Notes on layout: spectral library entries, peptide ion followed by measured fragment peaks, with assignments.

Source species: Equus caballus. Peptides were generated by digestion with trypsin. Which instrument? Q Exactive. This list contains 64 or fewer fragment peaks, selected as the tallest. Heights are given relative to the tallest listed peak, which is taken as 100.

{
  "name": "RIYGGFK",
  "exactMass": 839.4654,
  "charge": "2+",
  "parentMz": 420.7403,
  "msms": [[130.086,100.0,"y1-NH3"],[133.043,5.1],[136.076,20.6,"imm. Y"],[147.113,62.8,"y1"],[149.024,5.3],[157.109,13.1],[167.093,5.7],[175.119,15.7],[183.149,7.5],[195.088,10.2],[225.171,25.0],[233.165,9.6],[239.114,12.3],[253.166,7.3,"b2-NH3"],[270.193,5.5,"b2"],[294.182,7.9,"y2"],[490.278,12.2,"b4"],[504.279,5.1],[519.304,18.9,"a5"],[530.274,7.1,"b5-NH3"],[547.299,61.4,"b5"],[579.255,7.5],[603.347,11.9],[649.347,14.1],[666.372,65.1,"a6"],[694.366,11.6,"b6"],[711.393,5.5]]
}
Confidence: 0.98